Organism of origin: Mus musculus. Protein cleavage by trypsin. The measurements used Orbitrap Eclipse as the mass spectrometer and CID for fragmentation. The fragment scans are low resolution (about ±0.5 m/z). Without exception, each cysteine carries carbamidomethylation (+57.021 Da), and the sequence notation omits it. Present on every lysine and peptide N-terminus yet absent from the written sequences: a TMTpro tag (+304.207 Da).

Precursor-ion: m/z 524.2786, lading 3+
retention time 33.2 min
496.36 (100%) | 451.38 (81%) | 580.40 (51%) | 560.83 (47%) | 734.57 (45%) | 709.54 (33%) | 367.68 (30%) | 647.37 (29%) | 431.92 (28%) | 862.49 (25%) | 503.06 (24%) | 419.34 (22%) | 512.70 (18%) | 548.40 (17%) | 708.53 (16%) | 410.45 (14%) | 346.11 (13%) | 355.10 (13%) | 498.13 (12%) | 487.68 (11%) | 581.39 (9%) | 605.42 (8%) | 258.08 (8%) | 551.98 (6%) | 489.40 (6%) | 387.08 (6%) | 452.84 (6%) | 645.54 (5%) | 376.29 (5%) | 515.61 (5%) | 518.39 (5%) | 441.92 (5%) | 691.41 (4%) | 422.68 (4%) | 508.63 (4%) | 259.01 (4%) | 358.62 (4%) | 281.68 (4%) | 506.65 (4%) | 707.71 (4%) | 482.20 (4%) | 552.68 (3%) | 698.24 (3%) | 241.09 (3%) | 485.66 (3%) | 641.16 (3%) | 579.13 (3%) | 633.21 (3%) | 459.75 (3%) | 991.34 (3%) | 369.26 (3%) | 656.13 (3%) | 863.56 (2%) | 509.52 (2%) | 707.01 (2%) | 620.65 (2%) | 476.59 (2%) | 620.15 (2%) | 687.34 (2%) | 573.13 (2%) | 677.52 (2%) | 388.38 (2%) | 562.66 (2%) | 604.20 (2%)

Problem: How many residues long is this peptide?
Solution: 9 residues long.

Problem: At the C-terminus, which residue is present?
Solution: Lysine, symbol K.

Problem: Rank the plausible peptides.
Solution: GDAGEQEEK
Posterior probability: 99%

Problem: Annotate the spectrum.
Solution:
- 367.68: b5++
- 410.45: y4-H2O++
- 419.34: y4++
- 431.92: b6++
- 451.38: y1
- 496.36: b7++
- 512.70: y6++
- 548.40: b3
- 560.83: b8++
- 580.40: y2
- 581.39: y2 13C
- 605.42: b4 or y8++
- 709.54: y3
- 734.57: b5
- 862.49: b6
- 863.56: b6 13C

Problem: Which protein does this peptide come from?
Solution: Uncharacterized protein KIAA0513 (Kiaa0513, Q8R0A7), residues 324 to 332.

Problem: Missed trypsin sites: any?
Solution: Missed sites: 0.